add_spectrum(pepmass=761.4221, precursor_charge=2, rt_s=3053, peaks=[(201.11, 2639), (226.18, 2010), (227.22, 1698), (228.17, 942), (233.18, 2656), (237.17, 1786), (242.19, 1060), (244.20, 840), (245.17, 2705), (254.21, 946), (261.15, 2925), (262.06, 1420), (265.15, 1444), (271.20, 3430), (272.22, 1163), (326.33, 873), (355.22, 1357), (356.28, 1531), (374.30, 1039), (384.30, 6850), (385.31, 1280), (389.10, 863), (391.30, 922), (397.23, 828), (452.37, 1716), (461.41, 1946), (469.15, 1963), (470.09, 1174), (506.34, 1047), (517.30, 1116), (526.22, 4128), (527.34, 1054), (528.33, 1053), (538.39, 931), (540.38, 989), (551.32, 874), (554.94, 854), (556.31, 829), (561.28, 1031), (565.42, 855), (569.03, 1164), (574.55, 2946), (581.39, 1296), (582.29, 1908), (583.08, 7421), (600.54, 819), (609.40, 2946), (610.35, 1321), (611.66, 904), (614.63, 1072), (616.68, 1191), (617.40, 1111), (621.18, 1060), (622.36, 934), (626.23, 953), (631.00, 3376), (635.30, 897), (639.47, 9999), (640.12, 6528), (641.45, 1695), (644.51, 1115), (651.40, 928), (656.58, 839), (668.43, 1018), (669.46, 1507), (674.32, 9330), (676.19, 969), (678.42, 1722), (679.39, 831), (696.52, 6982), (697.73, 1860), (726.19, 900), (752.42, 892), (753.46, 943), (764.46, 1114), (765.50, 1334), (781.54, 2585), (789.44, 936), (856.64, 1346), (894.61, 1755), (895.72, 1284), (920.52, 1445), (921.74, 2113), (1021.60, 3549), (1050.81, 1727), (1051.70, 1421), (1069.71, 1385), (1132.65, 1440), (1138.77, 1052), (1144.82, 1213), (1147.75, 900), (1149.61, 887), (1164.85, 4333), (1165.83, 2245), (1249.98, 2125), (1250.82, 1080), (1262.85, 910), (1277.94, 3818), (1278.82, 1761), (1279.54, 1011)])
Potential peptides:
  NRIPQSPQENLIL (confidence 0.99)
Mods: none
Monoisotopic mass: 1520.8311 Da
Matched intensity: 36%
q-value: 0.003
Observed mass: 1520.830 Da
Peptide ends: one end was not made by the enzyme
Residues whose order the peaks leave open: N1-R2, P4-Q5, P7-E9
Assigned peaks: 245.17 (y2), 254.21 (b2-NH3), 271.20 (b2), 356.28 (a3), 384.30 (b3), 385.31 (b3 M+1), 526.22 (b9++), 581.39 (a5), 583.08 (b10++), 609.40 (b5), 610.35 (b5 M+1), 639.47 (b11++), 678.42 (b6-H2O), 679.39 (b6-H2O M+1), 696.52 (b6), 752.42 (parent-H2O++), 1138.77 (y10), 1164.85 (b10), 1165.83 (b10 M+1), 1277.94 (b11), 1278.82 (b11 M+1)

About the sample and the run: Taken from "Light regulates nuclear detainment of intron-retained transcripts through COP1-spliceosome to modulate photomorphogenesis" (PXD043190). Source organism: Arabidopsis thaliana. Sample conditions: genotype: DCS4 overexpression (Flag tag); treatment: immunoprecipitation bait DCS4 (Flag tag). The peptides come from proteins digested with trypsin. Run on Orbitrap Fusion, fragmented with HCD. Expect fragment mass errors of up to 0.5 m/z.